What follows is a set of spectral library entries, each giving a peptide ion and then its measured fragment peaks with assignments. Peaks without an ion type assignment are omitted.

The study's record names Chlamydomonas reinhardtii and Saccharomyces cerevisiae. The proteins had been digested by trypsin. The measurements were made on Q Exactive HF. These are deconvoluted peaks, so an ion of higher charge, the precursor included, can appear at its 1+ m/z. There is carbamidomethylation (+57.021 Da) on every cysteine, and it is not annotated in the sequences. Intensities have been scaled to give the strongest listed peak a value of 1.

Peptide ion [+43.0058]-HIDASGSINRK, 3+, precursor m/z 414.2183
86.097,0.763 = Imm-L/I
110.072,0.630 = Imm-H
129.102,0.204 = y1-H2O+
147.113,0.146 = y1+
153.077,0.373 = a1+
159.077,0.115 = int. AS
181.072,0.376 = b1+
187.072,0.112 = int. DA
229.118,0.170 = int. ID
309.190,0.175 = y5++
400.229,0.170 = y3-NH3+
409.180,0.136 = b3+
417.256,1.000 = y3+
480.219,0.161 = b4+
530.340,0.608 = y4+
617.373,0.290 = y5+
674.394,0.617 = y6+
761.426,0.421 = y7+
947.489,0.223 = y9+
Estimated confidence: 0.90

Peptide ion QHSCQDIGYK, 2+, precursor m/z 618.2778
86.097,0.422 = Imm-L/I
101.071,0.166 = a1+
110.071,0.248 = Imm-H
129.102,1.000 = y1-H2O+
130.087,0.371 = y1-NH3+
136.076,0.487 = Imm-Y
147.113,0.767 = y1+
248.114,0.240 = b2-H2O+
249.098,0.766 = b2-NH3+
266.126,0.127 = b2+
310.176,0.241 = y2+
336.130,0.218 = b3-NH3+
367.198,0.428 = y3+
480.283,0.615 = y4+
609.275,0.561 = parent-H2O++
738.265,0.340 = b6-H2O+
739.250,0.385 = b6-NH3+
908.375,0.139 = b8-H2O+
970.427,0.680 = y8+
Estimated confidence: 0.99